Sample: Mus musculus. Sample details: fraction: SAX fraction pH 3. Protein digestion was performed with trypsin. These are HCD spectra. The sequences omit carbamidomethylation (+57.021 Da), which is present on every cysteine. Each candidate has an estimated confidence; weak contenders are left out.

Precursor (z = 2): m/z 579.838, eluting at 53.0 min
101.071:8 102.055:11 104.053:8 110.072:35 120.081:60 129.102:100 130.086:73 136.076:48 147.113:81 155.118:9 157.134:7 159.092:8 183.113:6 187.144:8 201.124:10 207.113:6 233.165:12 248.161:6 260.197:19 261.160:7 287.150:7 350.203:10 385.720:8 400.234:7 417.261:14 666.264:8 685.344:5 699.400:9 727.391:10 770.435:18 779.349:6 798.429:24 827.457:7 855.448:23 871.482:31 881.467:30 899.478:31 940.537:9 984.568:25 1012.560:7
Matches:
1) IFRYFATLK	secure, 99%
Modified residues: none | Elemental formula: C58H87N13O12 | Theoretical neutral mass: 1157.6597 Da | Matched intensity: 75% | Bonds covered: 6 of 8 | Species: Mus musculus | Order not fixed by the main ion series: I1-F2, Y4-F5
Assigned peaks:
ion	m/z
y1-H2O	129.10
y1	147.11
y1-NH3	130.09
imm. F	120.08
imm. Y	136.08
b7	899.48
a7	871.48
b7-H2O	881.47
a8	984.57
b6	798.43
y2	260.20
a6	770.44
b3	417.26
a2	233.17
b5	727.39
a5	699.40
b3-NH3	400.23
b2	261.16
b8	1012.56